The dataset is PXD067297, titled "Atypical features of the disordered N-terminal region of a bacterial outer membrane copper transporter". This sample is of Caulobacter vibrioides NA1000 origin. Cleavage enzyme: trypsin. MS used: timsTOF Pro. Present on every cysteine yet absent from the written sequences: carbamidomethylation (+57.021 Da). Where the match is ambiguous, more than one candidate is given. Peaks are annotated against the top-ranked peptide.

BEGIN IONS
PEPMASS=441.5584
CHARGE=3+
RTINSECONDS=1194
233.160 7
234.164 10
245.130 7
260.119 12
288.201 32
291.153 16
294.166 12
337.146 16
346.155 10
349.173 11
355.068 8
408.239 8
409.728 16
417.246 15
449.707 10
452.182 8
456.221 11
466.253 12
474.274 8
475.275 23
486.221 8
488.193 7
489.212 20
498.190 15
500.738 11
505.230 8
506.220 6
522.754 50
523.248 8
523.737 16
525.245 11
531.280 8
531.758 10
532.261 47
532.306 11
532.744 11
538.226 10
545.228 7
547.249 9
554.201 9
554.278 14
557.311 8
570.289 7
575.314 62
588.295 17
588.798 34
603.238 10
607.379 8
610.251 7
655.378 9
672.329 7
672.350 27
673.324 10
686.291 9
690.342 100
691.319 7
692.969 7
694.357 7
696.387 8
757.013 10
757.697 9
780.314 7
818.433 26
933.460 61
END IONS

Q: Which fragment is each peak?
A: y2 (288.201); y3 (417.246); y4 (474.274); y5 (575.314); y6 (690.342); y7 (818.433); y7++ (409.728); y8 (933.460); y9++ (531.758); y10++ (588.295); b4 (505.230); y5-H2O (557.311); y6-H2O (672.329); y6-NH3 (673.324); y9-H2O++ (522.754); y9-NH3++ (523.248)

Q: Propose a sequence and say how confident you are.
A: FIEDKDTGELR (confident)

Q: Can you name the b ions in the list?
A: b4.

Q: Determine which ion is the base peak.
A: Peak at m/z 690.342, assigned y6: the last 6 residues (DTGELR), charge 1+.

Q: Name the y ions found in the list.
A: y2, y3, y4, y5, y6, y7, y8, y9 and y10.

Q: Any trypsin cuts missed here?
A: 1, after K5.